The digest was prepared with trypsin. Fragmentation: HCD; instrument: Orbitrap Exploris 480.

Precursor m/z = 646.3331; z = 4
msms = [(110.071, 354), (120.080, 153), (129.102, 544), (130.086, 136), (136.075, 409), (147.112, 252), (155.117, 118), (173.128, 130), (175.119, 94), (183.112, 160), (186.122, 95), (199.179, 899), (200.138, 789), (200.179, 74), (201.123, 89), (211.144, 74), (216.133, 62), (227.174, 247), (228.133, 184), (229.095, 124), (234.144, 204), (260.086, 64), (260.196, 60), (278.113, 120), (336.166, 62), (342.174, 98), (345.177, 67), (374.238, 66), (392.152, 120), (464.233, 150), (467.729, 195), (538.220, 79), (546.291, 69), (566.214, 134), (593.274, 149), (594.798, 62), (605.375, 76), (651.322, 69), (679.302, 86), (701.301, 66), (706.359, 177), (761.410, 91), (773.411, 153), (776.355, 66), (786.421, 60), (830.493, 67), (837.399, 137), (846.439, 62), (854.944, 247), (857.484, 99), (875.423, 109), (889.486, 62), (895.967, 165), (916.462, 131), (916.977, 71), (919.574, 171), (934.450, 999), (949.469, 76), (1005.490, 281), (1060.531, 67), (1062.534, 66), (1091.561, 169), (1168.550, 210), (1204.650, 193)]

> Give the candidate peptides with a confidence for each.
ILDDPTHPLVGKQYAPMIETESK (confidence 0.99)

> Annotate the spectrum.
110.07 is Imm-H, 129.10 is y1-18, 130.09 is y1-17, 136.08 is Imm-Y, 147.11 is y1, 186.12 is int. GK, 199.18 is a2, 211.14 is int. PL, 216.13 is y2-18, 227.17 is b2, 234.14 is y2, 336.17 is int. PTH, 345.18 is y3-18, 464.23 is y4, 467.73 is y8^2, 593.27 is y5, 706.36 is y6, 837.40 is y7, 895.97 is y16^2, 934.45 is y8, 1005.49 is y9, 1168.55 is y10

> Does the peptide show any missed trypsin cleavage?
Cleavage did not occur after K12; the total is 1.

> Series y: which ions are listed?
y1, y2, y4, y5, y6, y7, y8, y9, y10 and y16.

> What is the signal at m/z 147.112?
m/z: 147.112 | Ion: y1 | Description: the last residue (K), charge 1+

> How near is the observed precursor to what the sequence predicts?
From the calculated m/z, 646.3347, an error of -2.5 ppm follows.